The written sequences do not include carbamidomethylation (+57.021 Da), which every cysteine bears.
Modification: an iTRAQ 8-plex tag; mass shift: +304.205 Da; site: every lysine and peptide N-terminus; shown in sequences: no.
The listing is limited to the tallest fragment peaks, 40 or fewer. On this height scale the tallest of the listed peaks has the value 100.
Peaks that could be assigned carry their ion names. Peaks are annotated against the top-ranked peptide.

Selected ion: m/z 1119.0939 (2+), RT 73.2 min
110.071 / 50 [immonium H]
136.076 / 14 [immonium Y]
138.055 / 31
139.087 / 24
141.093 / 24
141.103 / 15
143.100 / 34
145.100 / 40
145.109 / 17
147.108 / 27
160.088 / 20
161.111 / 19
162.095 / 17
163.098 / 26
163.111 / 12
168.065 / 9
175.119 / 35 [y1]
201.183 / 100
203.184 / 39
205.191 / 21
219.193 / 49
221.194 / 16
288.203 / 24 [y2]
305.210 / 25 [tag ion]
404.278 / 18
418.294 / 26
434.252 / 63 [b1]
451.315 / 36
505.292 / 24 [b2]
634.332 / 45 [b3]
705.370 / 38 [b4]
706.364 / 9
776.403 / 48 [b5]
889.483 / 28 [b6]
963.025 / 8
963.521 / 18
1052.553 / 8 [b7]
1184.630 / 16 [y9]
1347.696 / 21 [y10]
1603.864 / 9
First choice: EAEAAIYHLQLFEELR picked at isotope +1 90%
Intensity explained: 40%
Protein: Pyruvate kinase PKM (PKM, P14618)
Protein positions: 384-399

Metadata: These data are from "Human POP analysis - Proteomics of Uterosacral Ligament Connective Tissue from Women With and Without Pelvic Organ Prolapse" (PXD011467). The biological material was derived from Homo sapiens. The sample: material: uterosacral ligament connective tissue. Digestion of the proteins employed trypsin. Instrument of acquisition: Q Exactive.